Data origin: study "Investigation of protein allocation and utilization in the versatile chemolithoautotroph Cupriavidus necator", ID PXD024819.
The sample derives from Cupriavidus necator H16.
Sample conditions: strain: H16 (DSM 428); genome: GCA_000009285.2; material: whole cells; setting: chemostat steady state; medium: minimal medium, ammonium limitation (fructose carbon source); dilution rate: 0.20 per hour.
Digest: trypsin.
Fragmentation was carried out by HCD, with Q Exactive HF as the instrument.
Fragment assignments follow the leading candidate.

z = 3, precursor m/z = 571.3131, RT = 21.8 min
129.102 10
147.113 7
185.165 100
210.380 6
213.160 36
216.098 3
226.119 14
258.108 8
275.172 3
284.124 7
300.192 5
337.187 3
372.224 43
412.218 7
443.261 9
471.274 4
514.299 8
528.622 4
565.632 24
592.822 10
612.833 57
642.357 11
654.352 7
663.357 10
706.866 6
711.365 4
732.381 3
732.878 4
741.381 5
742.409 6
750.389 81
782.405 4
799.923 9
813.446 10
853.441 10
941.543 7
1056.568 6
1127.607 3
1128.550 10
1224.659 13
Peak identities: y1 +K = 147.113, y2 +Q = 275.172, y3 +P = 372.224, y4 +A = 443.261, y5 +A = 514.299, y7 +EV = 742.409, y8 +A = 813.446, y9 +K = 941.543, y9²⁺ = 471.274, y10 +D = 1056.568, y11 +A = 1127.607, y12 +P = 1224.659, y12²⁺ = 612.833, y13²⁺ +T = 663.357, y14²⁺ +S = 706.866, y15²⁺ +S = 750.389, y16²⁺ +V = 799.923, b2 +LV = 213.160, b3 +S = 300.192, y1-H2O = 129.102, y13-H2O²⁺ = 654.352, y15-H2O²⁺ = 741.381, a2 = 185.165, precursor-NH3³⁺ = 565.632, internal PQ = 226.119, internal PAD = 284.124, internal PADK = 412.218
Suggested sequence: LVSSTPADKAEVAAPQK, 99%
Modifications: none
Formula: C74H126N20O26
Precursor mass error: +1.3 ppm
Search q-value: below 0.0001
From protein: Copper homeostasis periplasmic binding protein CopC (copC, Q0JZ59)
Protein positions: 29-45
Observed mass: 1710.917 Da
Residues whose order the peaks leave open: E11-V12